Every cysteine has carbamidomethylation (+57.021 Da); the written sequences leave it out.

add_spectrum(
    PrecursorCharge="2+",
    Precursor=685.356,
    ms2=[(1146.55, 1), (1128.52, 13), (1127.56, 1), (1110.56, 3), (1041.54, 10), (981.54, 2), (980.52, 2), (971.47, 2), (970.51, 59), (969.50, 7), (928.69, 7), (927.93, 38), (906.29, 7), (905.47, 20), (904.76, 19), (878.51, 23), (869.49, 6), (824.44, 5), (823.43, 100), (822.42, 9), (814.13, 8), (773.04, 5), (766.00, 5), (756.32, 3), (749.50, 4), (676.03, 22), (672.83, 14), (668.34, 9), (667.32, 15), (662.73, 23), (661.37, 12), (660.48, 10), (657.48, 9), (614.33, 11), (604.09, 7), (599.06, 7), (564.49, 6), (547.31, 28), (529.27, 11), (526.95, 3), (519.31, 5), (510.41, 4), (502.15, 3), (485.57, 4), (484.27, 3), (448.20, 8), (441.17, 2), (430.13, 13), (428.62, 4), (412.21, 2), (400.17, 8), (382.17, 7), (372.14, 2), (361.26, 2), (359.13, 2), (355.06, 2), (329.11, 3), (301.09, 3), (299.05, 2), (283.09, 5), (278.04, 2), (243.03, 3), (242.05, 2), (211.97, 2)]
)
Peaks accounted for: 510.41 [y4]; 823.43 [y7]; 970.51 [y8]; 1041.54 [y9]; 1128.52 [y10]; 614.33 [y11^2]; 242.05 [b3]; 329.11 [b4]; 400.17 [b5]; 547.31 [b6]; 1110.56 [y10-H2O]; 382.17 [b5-H2O]; 529.27 [b6-H2O]; 519.31 [a6]; 824.44 [y7 13C]; 971.47 [y8 13C]
Proposed peptide: AAVSAFPTDSLER(+6.02), very strong, 99%
Modified residues: a heavy SILAC label on R13 | Chemical formula: C53[13C]6H94N16O21 | Monoisotopic mass: 1368.6981 Da | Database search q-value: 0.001 | Protein: Insulin receptor substrate 4 (IRS4, O14654) | Residues: 1098-1110 | Organism: Homo sapiens | Neutral mass: 1368.697 Da

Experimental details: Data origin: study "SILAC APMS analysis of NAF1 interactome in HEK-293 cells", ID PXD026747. This one is from Homo sapiens. Affinity purification of GFP-tagged H/ACA RNP proteins (NAF1, NHP2, GAR1) from inducible HEK293 cells with SILAC labelling against control cells without the tagged protein. The aim is to map the interactome and the assembly intermediates of box H/ACA RNPs. Sample conditions: strain: Flp-In T-REx 293; material: cells; time: 3 h induction. Proteolytic enzyme: trypsin. Acquired on LTQ Orbitrap Elite. Expect fragment mass errors of up to 0.5 m/z.